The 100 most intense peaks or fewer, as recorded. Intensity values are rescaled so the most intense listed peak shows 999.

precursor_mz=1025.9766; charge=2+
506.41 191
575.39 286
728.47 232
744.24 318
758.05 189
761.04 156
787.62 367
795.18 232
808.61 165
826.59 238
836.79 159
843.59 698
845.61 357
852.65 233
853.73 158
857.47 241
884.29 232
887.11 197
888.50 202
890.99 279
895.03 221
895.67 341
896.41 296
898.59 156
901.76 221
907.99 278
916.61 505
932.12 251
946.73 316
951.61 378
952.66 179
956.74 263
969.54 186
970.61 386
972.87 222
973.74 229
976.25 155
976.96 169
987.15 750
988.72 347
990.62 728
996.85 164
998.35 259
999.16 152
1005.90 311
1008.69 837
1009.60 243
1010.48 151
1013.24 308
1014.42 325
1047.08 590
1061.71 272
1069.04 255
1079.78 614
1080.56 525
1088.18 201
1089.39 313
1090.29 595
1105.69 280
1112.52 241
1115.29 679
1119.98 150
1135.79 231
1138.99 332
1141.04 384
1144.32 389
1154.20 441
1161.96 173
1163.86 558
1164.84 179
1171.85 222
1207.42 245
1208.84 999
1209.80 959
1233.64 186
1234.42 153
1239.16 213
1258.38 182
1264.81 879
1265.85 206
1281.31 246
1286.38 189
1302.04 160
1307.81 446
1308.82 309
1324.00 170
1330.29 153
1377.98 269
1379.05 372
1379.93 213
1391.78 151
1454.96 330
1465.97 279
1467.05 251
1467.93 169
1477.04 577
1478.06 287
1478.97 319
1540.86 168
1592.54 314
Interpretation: EDNNLSAVEYELVNVVDE
Reliability: confident
PTMs: none; Formula: C87H135N21O36; Intensity explained: 30%; Bond coverage: 9 of 17; Protein: Single-stranded DNA binding protein Ssb-like OB fold domain-containing protein (SELMODRAFT_271333, D8S5Z5); Protein positions: 117-134; Precursor neutral mass: 2049.939 Da
What each peak is:
575.39,y5
787.62,y7
826.59,b8-NH3
843.59,b8
898.59,y8-H2O
916.61,y8
1061.71,y9-H2O
1079.78,y9
1135.79,b10
1208.84,y10
1209.80,y10 isotope
1264.81,b11
1265.85,b11 isotope
1307.81,y11
1308.82,y11 isotope
1377.98,b12
1379.05,y12
1379.93,y12 isotope
1465.97,y13
1467.05,y13 isotope
1477.04,b13
1478.06,b13 isotope

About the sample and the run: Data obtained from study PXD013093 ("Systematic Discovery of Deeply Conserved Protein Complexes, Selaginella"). Organism of origin: Selaginella moellendorffii. Experimental condition: run type: fraction series; material: green tissue; extract: native protein extract, size exclusion chromatography; fraction: SEC fraction 33. Proteins were proteolysed with trypsin. Instrument = Orbitrap Fusion Lumos. Fragment tolerance: 0.5 m/z.